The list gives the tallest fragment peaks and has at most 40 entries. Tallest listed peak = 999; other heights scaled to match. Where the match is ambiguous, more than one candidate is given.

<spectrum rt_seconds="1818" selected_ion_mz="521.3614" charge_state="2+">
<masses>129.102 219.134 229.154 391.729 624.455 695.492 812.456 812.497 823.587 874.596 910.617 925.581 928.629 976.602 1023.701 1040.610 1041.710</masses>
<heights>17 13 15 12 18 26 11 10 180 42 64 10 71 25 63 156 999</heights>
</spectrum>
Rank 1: LLRLKAKSL
How sure: high
PTMs: none; Theoretical neutral mass: 1040.7070 Da; Bonds covered: 5 of 8; Precursor neutral mass: 1040.708 Da
Annotation: 219.134 [y2] | 928.629 [y8] | 624.455 [b5] | 695.492 [b6] | 823.587 [b7] | 910.617 [b8] | 1041.710 [precursor]

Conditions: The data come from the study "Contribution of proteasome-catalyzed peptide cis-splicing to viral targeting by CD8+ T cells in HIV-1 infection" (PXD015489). Source organism: Homo sapiens. The study asks whether proteasome-catalyzed peptide cis-splicing generates HLA class I-bound HIV-1 epitopes on infected cells. HLA-I peptides were immunoprecipitated from HIV-1-infected and uninfected human cell lines (C8166 T cells and CD4.221 single HLA allele transfectants) and sequenced de novo by LC-MS/MS to find spliced viral peptides. Experimental condition: strain: C8166; material: T cell line cells; treatment: uninfected; extract: HLA class I-bound peptides (W6/32 immunoprecipitation). Note that the peptides were measured with no protease digestion. Acquired on Orbitrap Fusion Lumos.